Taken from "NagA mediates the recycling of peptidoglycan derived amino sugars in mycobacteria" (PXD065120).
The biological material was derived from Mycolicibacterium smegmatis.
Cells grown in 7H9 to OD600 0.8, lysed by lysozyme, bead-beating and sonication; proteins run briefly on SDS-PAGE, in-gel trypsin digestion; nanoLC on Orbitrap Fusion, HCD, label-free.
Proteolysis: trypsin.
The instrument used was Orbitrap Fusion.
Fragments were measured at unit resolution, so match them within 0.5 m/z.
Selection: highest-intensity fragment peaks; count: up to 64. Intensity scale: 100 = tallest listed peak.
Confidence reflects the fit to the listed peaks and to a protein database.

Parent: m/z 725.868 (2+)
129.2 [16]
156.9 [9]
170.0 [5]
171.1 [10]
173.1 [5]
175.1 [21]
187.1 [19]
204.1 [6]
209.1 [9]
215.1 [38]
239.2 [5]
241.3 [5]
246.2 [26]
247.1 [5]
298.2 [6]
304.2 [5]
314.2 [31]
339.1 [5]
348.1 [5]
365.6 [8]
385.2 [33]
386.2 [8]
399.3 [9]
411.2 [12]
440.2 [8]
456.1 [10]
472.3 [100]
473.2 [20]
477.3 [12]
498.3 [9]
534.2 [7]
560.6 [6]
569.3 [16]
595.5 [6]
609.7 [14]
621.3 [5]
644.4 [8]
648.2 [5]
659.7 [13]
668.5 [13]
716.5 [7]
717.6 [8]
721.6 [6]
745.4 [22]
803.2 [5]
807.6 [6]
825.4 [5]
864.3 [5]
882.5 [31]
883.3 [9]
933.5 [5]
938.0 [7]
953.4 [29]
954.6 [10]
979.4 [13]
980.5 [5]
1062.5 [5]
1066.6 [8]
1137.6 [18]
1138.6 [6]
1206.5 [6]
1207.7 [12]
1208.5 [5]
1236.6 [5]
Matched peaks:
y1 +R	175.1
y2 +A	246.2
y4 +PE	472.3
y6 +GD	644.4
y7 +T	745.4
y8 +H	882.5
y9 +A	953.4
y9++	477.3
y10 +L	1066.6
y11 +A	1137.6
y12 +V	1236.6
y13++ +V	668.5
b2 +DV	215.1
b3 +V	314.2
b4 +A	385.2
b5 +L	498.3
b6 +A	569.3
b10	979.4
a2	187.1
b4 13C	386.2
y4 13C	473.2
y8 13C	883.3
y9 13C	954.6
b10 13C	980.5
y11 13C	1138.6
Interpretation: DVVALAHTGDPEAR, probability 0.99
Modifications: none | Chemical formula: C61H99N19O22 | Intensity explained: 65% | Backbone bonds with an ion: 11 of 13 | Measured neutral mass: 1449.721 Da | Residues the ladder does not order: G9-D10, P11-E12